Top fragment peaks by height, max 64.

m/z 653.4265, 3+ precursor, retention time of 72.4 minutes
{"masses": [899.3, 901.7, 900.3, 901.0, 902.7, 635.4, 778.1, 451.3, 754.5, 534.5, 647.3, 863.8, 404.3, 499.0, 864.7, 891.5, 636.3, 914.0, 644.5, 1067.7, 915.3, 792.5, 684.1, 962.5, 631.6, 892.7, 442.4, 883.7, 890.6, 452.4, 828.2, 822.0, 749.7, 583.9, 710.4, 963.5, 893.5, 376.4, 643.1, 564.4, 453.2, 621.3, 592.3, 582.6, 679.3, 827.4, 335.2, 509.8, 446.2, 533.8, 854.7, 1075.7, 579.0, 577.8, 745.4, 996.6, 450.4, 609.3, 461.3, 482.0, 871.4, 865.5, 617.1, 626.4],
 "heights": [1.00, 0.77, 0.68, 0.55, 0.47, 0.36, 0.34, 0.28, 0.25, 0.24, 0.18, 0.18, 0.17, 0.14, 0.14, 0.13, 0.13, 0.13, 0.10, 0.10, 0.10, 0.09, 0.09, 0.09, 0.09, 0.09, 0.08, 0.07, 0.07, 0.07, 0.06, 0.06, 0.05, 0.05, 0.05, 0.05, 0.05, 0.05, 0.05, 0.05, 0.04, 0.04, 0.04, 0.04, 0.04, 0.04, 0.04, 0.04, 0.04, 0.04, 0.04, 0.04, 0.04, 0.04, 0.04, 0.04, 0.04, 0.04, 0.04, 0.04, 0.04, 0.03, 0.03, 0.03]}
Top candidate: [TMTpro]-VGMSLVALK[TMTpro]K[TMTpro] (very strong)
PTMs: a TMTpro tag on the N-terminus, a TMTpro tag on K9 and a TMTpro tag on K10 | Error: -0.2 ppm | Explained intensity: 31% | Bond coverage: 9 of 9 | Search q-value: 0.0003 | Protein match: Histone H1t (H1-6, P22492) | Location: 59-68 | Taxon: Homo sapiens | Neutral mass: 1957.258 Da
Fragment assignments:
- 451.3: y1 +K[TMTpro]
- 883.7: y2 +K[TMTpro]
- 996.6: y3 +L
- 499.0: y3²⁺
- 1067.7: y4 +A
- 534.5: y4²⁺
- 583.9: y5²⁺ +V
- 684.1: y7²⁺ +SL
- 749.7: y8²⁺ +M
- 778.1: y9²⁺ +G
- 404.3: b1 +[TMTpro]-V
- 461.3: b2 +G
- 592.3: b3 +M
- 679.3: b4 +S
- 792.5: b5 +L
- 891.5: b6 +V
- 446.2: b6²⁺
- 962.5: b7 +A
- 482.0: b7²⁺
- 1075.7: b8 +L
- 754.5: b9²⁺ +K[TMTpro]
- 376.4: a1
- 564.4: a3
- 452.4: y1 isotope
- 892.7: b6 isotope
- 963.5: b7 isotope

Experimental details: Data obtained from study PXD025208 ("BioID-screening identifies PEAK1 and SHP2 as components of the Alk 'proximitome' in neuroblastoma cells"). The origin of the sample is Homo sapiens. Enzymatic digestion was performed using trypsin. Instrument used: Orbitrap Fusion Lumos. Fragmentation used: CID. Fragment masses are of low resolution, good to about 0.5 m/z.